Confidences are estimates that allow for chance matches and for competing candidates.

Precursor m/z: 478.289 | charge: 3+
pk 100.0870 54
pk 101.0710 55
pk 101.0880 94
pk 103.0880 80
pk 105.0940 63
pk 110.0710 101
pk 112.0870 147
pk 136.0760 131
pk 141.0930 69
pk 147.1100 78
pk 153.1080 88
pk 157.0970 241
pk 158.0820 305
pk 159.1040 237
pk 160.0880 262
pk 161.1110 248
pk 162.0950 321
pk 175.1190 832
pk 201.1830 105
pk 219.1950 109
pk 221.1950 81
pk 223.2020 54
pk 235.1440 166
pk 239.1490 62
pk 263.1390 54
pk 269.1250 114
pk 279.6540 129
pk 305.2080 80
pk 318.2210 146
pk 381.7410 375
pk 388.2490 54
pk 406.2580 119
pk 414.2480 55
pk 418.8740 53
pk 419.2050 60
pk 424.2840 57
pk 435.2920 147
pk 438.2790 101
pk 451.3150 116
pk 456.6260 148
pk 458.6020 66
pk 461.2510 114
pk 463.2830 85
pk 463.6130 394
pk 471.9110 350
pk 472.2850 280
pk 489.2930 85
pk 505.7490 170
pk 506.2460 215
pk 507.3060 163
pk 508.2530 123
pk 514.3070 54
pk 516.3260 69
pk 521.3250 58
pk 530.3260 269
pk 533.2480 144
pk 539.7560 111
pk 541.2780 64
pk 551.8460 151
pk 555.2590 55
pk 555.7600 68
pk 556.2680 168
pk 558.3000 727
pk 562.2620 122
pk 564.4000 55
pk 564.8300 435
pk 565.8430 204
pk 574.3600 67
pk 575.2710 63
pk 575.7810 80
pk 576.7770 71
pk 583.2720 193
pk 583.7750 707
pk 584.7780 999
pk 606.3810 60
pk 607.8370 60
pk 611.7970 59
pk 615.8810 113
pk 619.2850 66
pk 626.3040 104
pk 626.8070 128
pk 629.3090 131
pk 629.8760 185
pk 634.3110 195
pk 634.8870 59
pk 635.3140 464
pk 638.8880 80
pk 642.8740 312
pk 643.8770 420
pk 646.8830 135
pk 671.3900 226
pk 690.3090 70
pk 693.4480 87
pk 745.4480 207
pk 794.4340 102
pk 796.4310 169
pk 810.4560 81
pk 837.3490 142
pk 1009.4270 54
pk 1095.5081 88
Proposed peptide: [+304.2054]-TTVRLPSAQR
Assignment confidence: 99%
PTMs: an iTRAQ 8-plex tag on the N-terminus
Theoretical neutral mass: 1431.8465 Da
From protein: Uncharacterized protein (PHATRDRAFT_31367, B7GEN5)
Residues: 451-460
Taxon: Phaeodactylum tricornutum
Order not shown by the fragments: none
Assignments: {"imm(Q)": 101.0710, "imm(R-NH3)": 112.0870, "y1": 175.1190, "y5^2+": 279.6540, "b4^2+": 381.7410, "b1": 406.2580, "y7^2+": 414.2480, "b5^2+": 438.2790, "y4": 461.2510, "prec-H2O^3+": 472.2850, "b2-H2O": 489.2930, "b2": 507.3060, "y9^2+": 514.3070, "b7-H2O^2+": 521.3250, "b7^2+": 530.3260, "y5-NH3": 541.2780, "y5": 558.3000, "b8^2+": 565.8430, "b3": 606.3810, "b9^2+": 629.8760, "y6": 671.3900, "b4-NH3": 745.4480, "y7-NH3": 810.4560}

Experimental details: The sample is from Phaeodactylum tricornutum. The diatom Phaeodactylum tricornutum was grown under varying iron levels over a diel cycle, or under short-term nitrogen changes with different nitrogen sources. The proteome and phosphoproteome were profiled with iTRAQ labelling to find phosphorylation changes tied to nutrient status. The enzyme used for digestion was trypsin. The mass spectrometer was LTQ Orbitrap Velos.